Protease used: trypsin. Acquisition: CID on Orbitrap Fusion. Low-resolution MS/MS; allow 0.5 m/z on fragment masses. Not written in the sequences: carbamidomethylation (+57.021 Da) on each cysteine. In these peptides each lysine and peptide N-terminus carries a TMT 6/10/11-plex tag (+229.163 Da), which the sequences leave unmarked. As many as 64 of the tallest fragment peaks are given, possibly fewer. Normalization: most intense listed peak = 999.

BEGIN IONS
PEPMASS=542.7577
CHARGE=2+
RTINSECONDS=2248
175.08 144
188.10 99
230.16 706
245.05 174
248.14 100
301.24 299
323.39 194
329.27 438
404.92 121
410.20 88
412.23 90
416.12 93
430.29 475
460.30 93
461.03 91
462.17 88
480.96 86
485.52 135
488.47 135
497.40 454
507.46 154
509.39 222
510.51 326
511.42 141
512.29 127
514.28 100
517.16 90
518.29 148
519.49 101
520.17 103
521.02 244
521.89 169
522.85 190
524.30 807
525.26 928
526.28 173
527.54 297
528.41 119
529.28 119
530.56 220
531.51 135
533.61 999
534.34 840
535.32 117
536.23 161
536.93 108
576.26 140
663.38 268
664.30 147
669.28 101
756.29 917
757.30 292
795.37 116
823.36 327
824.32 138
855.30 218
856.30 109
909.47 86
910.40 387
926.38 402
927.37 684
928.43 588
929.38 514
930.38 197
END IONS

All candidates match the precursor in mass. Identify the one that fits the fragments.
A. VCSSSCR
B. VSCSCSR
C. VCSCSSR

The answer is B.

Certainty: 0.99
Explained peaks:
533.61 parent-H2O(2+)
756.29 y6
329.27 b1
910.40 b6
823.36 b5
301.24 a1
757.30 y6 iso1
663.38 b4
664.30 b4 iso1
175.08 y1
576.26 b3
824.32 b5 iso1
669.28 y5